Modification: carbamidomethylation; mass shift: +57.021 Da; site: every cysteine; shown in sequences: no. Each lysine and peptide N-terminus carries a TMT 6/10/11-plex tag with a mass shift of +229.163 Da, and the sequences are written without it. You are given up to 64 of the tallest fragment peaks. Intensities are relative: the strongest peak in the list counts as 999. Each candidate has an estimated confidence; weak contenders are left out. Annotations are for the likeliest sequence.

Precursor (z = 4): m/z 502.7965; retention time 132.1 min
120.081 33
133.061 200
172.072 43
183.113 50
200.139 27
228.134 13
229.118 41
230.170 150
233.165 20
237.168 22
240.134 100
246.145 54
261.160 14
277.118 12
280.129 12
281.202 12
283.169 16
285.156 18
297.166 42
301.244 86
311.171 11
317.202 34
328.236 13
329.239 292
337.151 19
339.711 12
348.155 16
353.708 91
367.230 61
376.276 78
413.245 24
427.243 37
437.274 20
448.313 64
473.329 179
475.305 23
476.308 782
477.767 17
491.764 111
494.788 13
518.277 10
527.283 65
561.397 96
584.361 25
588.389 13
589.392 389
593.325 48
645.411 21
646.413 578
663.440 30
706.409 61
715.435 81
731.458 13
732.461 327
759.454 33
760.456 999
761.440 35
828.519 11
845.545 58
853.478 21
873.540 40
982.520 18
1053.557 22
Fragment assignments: 120.081 imm F, 230.170 cleaved tag, 237.168 y2++, 297.166 b3++, 353.708 b4++, 367.230 b1, 376.276 y1, 427.243 b5++, 473.329 y2, 491.764 b6++, 518.277 b7-H2O++, 527.283 b7++, 584.361 y3-NH3, 593.325 b3, 706.409 b4, 853.478 b5, 982.520 b6, 1053.557 b7
Candidates, best first:
  HPELFEALGIAQPK 99%
Modified residues: only the fixed ones
Calculated monoisotopic mass: 2007.1559 Da
Mass error: +0.5 ppm
Share of listed intensity explained: 18%
Bond coverage: 8 of 13
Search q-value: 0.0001

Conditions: The material is from Sus scrofa domesticus. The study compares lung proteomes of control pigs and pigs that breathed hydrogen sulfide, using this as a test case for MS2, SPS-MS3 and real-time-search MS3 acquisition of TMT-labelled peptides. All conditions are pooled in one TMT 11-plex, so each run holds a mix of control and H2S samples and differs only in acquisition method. Proteolysis: trypsin. Fragment spectra were generated by HCD and measured on Orbitrap Fusion Lumos.